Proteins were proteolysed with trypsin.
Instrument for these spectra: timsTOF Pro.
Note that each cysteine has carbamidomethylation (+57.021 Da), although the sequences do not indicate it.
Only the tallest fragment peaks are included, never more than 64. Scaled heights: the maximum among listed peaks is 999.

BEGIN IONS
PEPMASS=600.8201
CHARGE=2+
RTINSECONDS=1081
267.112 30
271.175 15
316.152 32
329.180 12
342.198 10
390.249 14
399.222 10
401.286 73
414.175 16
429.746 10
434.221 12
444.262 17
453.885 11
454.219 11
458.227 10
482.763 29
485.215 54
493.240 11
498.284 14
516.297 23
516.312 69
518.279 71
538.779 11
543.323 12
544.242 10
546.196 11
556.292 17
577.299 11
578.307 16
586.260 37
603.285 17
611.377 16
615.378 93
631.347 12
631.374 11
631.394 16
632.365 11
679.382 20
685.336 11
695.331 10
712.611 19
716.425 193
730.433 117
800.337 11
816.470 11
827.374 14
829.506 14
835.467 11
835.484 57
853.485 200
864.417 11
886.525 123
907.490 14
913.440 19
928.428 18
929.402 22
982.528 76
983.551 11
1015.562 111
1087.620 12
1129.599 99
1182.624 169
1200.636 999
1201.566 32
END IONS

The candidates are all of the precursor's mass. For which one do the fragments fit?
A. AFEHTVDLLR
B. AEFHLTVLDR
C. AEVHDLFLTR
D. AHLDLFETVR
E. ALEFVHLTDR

A, sequence AFEHTVDLLR. The matched b and y ions number 11 for A, 4 for B, 1 for C, 1 for D and 1 for E.

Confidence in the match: high
Peak assignments:
m/z 1200.64: precursor
m/z 853.49: y7
m/z 716.43: y6
m/z 1129.60: y9
m/z 615.38: y5
m/z 982.53: y8
m/z 401.29: y3
m/z 516.31: y4
m/z 835.48: y7-18
m/z 485.22: b4
m/z 586.26: b5
m/z 316.15: internal-TVD
m/z 482.76: y8-18^2+
m/z 913.44: b8
m/z 556.29: y9-18^2+
m/z 414.18: internal-FEH
m/z 271.18: y2-17
m/z 685.34: b6